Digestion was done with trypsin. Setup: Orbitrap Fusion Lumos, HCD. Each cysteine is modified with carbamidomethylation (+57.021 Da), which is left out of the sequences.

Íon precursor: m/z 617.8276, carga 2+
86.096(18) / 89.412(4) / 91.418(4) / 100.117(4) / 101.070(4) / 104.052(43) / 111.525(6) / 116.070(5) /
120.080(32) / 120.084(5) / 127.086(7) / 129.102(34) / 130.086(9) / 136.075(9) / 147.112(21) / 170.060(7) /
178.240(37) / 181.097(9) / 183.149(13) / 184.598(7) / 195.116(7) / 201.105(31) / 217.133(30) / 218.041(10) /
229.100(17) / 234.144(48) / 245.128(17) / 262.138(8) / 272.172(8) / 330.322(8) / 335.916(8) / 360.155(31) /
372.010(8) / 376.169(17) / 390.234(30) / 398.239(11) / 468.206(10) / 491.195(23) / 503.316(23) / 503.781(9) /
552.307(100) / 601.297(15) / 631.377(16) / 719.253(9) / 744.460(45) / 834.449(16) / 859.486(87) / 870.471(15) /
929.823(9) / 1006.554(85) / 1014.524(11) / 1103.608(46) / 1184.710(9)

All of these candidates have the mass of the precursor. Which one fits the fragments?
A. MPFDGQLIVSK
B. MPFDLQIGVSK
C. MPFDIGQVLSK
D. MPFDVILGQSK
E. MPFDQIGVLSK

B: MPFDLQIGVSK.

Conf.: 0.99
Labelled peaks:
y10^2+	552.307
y8	859.486
y9	1006.554
y2	234.144
y10	1103.608
y7	744.460
imm(M)	104.052
y1-18	129.102
imm(F)	120.080
a2	201.105
internal PFD	360.155
internal PF-28	217.133
y4	390.234
y5	503.316
b4	491.195
y1	147.112
imm(L/I)	86.096
internal PF	245.128
b2	229.100
b3	376.169
y6	631.377
internal PFDLQ	601.297
internal QIGV	398.239
y1-17	130.086
y9^2+	503.781
imm(Q)	101.070